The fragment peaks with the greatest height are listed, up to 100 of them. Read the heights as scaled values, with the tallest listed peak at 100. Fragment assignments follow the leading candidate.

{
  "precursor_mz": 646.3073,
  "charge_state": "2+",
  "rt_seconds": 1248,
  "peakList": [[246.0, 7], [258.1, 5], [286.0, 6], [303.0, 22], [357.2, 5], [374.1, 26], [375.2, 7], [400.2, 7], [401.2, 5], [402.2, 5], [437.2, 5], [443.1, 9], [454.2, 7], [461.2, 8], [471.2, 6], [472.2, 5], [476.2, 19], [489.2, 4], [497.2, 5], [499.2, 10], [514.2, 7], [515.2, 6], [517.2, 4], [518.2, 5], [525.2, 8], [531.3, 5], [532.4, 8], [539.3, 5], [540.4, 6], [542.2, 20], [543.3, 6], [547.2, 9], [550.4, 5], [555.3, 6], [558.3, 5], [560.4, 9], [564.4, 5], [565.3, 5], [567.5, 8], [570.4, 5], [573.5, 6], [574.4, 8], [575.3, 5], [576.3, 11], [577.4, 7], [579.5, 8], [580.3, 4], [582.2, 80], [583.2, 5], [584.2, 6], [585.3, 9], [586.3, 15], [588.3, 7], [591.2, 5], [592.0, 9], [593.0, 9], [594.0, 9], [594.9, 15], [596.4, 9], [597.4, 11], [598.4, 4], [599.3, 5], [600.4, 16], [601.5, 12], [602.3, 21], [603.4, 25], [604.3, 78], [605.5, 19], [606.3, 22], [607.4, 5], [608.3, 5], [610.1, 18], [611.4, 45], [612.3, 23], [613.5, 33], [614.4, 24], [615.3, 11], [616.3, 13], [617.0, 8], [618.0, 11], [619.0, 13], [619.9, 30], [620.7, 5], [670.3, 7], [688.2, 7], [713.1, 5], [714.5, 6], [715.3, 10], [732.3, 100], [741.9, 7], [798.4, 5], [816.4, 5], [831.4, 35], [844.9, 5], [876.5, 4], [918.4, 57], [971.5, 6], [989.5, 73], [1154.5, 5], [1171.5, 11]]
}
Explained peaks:
246.0,y2 +AR
375.2,y3 +E
476.2,y4 +T
547.2,y5 +A
604.3,y6 +G
732.3,y7 +Q
831.4,y8 +V
918.4,y9 +S
989.5,y10 +A
303.0,b2 +C[Propionamide]Q
374.1,b3 +A
461.2,b4 +S
560.4,b5 +V
688.2,b6 +Q
816.4,b8 +GA
586.3,y6-H2O
715.3,y7-NH3
971.5,y10-H2O
286.0,b2-NH3
443.1,b4-H2O
542.2,b5-H2O
670.3,b6-H2O
798.4,b8-H2O
605.5,y6 iso1
Match: C[Propionamide]QASVQGATEAR
How sure: 0.70

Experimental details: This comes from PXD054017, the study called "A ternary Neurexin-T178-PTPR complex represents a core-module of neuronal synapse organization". Species listed for the study: Mus musculus and Rattus norvegicus. The peptides come from proteins digested with trypsin. Fragmentation was done with CID. Fragment masses are of low resolution, good to about 0.5 m/z.